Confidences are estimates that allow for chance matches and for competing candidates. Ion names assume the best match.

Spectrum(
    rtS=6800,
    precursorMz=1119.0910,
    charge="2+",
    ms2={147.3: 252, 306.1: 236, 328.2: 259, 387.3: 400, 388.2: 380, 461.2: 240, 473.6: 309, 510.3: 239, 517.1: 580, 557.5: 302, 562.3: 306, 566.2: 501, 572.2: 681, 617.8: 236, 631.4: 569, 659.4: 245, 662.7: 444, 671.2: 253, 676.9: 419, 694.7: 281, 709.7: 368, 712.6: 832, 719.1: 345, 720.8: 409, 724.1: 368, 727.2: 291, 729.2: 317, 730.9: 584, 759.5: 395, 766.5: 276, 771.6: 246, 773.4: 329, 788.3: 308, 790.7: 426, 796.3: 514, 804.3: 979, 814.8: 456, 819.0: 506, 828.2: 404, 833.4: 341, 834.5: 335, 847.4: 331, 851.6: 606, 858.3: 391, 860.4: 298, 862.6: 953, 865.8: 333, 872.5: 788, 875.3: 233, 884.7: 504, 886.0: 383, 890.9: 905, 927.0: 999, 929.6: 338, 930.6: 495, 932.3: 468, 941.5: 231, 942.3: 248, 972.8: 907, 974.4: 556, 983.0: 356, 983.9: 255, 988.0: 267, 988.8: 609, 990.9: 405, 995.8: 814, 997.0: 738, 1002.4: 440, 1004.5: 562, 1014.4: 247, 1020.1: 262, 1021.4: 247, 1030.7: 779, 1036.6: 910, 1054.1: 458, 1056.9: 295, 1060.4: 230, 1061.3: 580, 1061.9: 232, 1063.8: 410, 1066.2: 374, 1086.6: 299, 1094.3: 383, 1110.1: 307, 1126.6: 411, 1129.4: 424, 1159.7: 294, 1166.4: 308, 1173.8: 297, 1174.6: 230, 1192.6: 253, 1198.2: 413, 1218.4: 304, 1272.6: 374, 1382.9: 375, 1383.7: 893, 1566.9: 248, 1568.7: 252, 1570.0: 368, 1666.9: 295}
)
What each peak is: y1 (147.3) | y6 (631.4) | y8 (858.3) | y9 (929.6) | y13 (1382.9) | y14 (1568.7) | y15(2+) (833.4) | b3 (387.3) | b5 (572.2) | y3-17 (328.2) | p-18(2+) (1110.1)
Top hit: C(+57.02)LLGQPWPLNEAQVQASVVK
Certainty: likely, 75%
Next best: none

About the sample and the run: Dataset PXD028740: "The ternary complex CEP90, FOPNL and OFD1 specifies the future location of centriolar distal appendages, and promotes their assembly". Material from Homo sapiens was analysed. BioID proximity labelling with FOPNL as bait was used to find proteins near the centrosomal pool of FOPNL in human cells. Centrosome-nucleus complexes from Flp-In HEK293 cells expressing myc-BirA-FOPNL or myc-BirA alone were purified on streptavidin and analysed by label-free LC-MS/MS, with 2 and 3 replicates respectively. Sample conditions: strain: HEK293 Flp-In T-REx; material: centrosome-nucleus complexes; extract: streptavidin pull-down (BioID). Cleaved with trypsin. Fragmentation: CID; instrument: Orbitrap Fusion. Fragments were measured at unit resolution, so match them within 0.5 m/z.